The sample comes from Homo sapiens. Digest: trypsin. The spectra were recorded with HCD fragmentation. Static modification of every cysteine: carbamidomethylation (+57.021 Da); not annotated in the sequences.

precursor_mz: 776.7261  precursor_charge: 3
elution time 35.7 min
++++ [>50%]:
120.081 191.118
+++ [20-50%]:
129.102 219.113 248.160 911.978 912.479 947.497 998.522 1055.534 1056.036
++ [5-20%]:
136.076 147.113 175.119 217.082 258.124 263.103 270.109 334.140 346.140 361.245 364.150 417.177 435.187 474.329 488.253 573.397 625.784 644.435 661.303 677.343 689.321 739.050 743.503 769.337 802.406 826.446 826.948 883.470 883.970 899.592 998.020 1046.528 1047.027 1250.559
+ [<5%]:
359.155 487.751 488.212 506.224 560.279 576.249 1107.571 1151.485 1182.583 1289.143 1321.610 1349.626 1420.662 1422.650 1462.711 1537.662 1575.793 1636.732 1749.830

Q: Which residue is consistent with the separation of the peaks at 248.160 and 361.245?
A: With a residue mass of 113.084, leucine or isoleucine (L/I) matches the gap of 113.085.

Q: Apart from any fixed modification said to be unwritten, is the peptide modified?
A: Nope.

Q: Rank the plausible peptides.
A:
* AFDTAGNGYCRSEGVVAVLLTK (99%)

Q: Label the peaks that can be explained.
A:
120.08	immonium F
129.10	y1-H2O
136.08	immonium Y
147.11	y1
191.12	a2
217.08	int(DT)
219.11	b2
248.16	y2
263.10	int(FD)
334.14	b3
346.14	int(FDT-H2O)
361.25	y3
364.15	int(FDT)
417.18	b4-H2O
435.19	b4
474.33	y4
488.21	b5-H2O
506.22	b5
573.40	y5
644.44	y6
743.50	y7
826.45	y15^2
826.95	y15^2 M+1
883.47	y16^2
883.97	y16^2 M+1
899.59	y9
911.98	y17^2
912.48	y17^2 M+1
947.50	y18^2
998.02	y19^2
998.52	y19^2 M+1
1046.53	y20-H2O^2
1047.03	y20-NH3^2
1055.53	y20^2
1056.04	y20^2 M+1